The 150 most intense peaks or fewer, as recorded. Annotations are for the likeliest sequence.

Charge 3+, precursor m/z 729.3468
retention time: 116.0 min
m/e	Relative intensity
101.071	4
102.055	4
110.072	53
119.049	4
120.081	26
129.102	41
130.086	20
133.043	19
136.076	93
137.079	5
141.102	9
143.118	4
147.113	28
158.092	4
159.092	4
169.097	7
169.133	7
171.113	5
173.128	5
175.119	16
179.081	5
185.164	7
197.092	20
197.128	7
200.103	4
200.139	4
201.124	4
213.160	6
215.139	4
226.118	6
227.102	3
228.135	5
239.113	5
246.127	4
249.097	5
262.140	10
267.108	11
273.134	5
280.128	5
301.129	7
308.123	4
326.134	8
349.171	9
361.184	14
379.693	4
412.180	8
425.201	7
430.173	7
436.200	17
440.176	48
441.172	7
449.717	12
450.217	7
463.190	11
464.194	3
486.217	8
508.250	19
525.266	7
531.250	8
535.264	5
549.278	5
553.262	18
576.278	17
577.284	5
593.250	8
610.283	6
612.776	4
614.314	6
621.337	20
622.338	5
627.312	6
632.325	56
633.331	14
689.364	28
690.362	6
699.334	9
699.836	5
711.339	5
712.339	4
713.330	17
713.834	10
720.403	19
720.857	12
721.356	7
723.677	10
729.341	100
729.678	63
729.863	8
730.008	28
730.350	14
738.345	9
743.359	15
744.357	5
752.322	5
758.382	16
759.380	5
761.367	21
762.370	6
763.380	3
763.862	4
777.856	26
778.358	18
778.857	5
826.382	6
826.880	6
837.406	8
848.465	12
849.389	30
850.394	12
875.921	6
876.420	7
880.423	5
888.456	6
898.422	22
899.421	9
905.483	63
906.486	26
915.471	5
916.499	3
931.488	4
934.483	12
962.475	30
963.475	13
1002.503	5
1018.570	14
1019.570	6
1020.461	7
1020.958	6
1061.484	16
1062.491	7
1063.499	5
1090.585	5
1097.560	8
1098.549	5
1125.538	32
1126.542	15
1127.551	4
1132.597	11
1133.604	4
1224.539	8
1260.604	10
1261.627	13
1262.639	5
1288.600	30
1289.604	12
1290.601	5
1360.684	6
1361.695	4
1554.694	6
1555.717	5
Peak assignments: imm E at 102.06, imm H at 110.07, y1-H2O at 129.10, y1-NH3 at 130.09, imm C(cam) at 133.04, imm Y at 136.08, imm Y 13C at 137.08, y1 at 147.11, internal-PV-CO at 169.13, internal-PV at 197.13, internal-EP at 227.10, internal-HE-CO at 239.11, internal-HE-H2O at 249.10, y2 at 262.14, internal-HE at 267.11, internal-YH-CO at 273.13, b4-NH3(2+) at 280.13, internal-YH at 301.13, y3 at 349.17, b6(2+) at 425.20, internal-YHE at 430.17, y4 at 436.20, y8(2+) at 449.72, y8(2+) 13C at 450.22, b3 at 463.19, internal-YYH at 464.19, internal-PVSSD at 486.22, y9(2+) at 531.25, y5 at 535.26, b4 at 576.28, b4 13C at 577.28, y10(2+) at 612.78, y6-H2O at 614.31, y6 at 632.33, y6 13C at 633.33, b5 at 689.36, b5 13C at 690.36, b10(2+) at 713.33, b10(2+) 13C at 713.83, p-NH3(3+) at 723.68, p(3+) at 729.34, p(3+) 13C at 729.68, p(3+) 13C2 at 730.01, y7-H2O at 743.36, y7-H2O 13C at 744.36, y7 at 761.37, y7 13C at 762.37, y7 13C2 at 763.38, b11(2+) at 777.86, b11(2+) 13C at 778.36, b11(2+) 13C2 at 778.86, b12(2+) at 826.38, b12(2+) 13C at 826.88, b6 at 849.39, b6 13C at 850.39, b13(2+) at 875.92, b13(2+) 13C at 876.42, y8-H2O at 880.42, y8 at 898.42, y8 13C at 899.42, a7 at 934.48, b7 at 962.48, b7 13C at 963.48, b16(2+) at 1020.46, b16(2+) 13C at 1020.96, y9 at 1061.48, y9 13C at 1062.49, y9 13C2 at 1063.50, b8 at 1125.54, b8 13C at 1126.54, b8 13C2 at 1127.55, y10 at 1224.54, a9 at 1260.60, b9 at 1288.60, b9 13C at 1289.60, b9 13C2 at 1290.60, b11 at 1554.69
First choice: (+27.99)-RYDLLC(+57.02)LYYHEPVSSDK (confidence 0.30)
Neutral mass: 2185.019 Da

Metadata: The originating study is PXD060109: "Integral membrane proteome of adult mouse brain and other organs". Source organism: Mus musculus. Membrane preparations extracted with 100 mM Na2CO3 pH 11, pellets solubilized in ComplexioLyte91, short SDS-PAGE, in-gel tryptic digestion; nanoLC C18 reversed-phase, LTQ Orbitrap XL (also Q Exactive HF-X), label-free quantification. Experimental condition: genotype: wild type; material: heart; extract: integral membrane fraction (carbonate-extracted); time: adult. The protease here was trypsin.